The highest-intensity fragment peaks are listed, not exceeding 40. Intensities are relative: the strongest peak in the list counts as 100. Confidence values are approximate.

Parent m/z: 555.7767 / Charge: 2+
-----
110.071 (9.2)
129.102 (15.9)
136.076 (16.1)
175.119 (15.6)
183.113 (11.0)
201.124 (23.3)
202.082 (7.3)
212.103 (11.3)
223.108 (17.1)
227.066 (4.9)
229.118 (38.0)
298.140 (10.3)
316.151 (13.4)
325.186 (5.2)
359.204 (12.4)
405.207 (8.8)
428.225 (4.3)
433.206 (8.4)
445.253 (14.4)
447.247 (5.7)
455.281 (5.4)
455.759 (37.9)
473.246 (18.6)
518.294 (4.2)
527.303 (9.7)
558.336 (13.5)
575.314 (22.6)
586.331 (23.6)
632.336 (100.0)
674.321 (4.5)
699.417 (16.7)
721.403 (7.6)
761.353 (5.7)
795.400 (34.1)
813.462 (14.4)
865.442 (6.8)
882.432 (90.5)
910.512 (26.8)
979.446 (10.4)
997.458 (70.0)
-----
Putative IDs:
#1 IDSYGGITER, 99%
PTMs: none
Formula: C47H75N13O18
Precursor mass error: +3.2 ppm
Explained intensity: 60%
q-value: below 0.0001
Measured neutral mass: 1109.539 Da
Identified fragments: y1 = 175.12, y3 = 405.21, y4 = 518.29, y5 = 575.31, y6 = 632.34, y7 = 795.40, y8 = 882.43, y9 = 997.46, b2 = 229.12, b3 = 316.15, y8-NH3^2 = 433.21, y9-H2O = 979.45, b3-H2O = 298.14, a2 = 201.12, imm. Y = 136.08
Another precursor seems to contribute: SNPNLLNPSR (2+, m/z 556.30): b2 = 202.08, y3 = 359.20, y4 = 473.25, y5 = 586.33, y6 = 699.42, y7 = 813.46, y8 = 910.51

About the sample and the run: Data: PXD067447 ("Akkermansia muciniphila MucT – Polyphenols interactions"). Material from Akkermansia muciniphila ATCC BAA-835 was analysed. Recorded for this sample: strain: MucT (ATCC BAA-835); material: cells; medium: basal medium; treatment: vehicle control; time: 12 h. The protein sample was treated with trypsin for digestion. The spectra come from Orbitrap Exploris 480, and fragmentation was by HCD.